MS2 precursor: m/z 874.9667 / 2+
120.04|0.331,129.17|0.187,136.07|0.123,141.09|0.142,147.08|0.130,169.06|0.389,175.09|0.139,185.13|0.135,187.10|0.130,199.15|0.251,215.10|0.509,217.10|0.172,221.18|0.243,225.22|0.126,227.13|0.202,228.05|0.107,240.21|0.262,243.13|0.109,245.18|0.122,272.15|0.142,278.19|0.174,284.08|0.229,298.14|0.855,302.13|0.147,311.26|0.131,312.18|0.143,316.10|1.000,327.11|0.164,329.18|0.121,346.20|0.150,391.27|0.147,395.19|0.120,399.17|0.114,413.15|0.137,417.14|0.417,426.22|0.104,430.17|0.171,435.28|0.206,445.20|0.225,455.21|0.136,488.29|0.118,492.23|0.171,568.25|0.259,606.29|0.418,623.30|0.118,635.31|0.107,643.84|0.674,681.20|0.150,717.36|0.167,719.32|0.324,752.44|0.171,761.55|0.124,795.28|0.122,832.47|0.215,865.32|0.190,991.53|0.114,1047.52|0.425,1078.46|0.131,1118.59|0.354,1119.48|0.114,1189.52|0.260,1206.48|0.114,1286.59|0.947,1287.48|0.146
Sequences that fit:
#1 VDTFPAASQLINTLMK (99%)
Modifications: none
Formula: C78H129N19O24S
Monoisotopic mass: 1747.9179 Da
Matched intensity: 54%
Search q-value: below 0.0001
Residues whose order the peaks leave open: V1-D2, S8-Q9
Annotation: 120.04 is imm F; 147.08 is y1; 187.10 is a2; 215.10 is b2; 278.19 is y2; 298.14 is b3-H2O; 316.10 is b3; 391.27 is y3; 435.28 is a4; 445.20 is b4-H2O; 492.23 is y4; 606.29 is y5; 643.84 is y12^2; 717.36 is y13^2; 719.32 is y6; 832.47 is y7; 1047.52 is y9; 1118.59 is y10; 1119.48 is y10 13C; 1189.52 is y11; 1286.59 is y12; 1287.48 is y12 13C

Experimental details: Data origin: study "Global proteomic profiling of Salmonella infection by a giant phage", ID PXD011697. The sample originates from Salmonella phage SPN3US. Sample details: material: cells; medium: M9CA medium with glucose. The digestion used trypsin. Instrument used: Orbitrap Fusion Lumos. The fragment scans are low resolution (about ±0.5 m/z).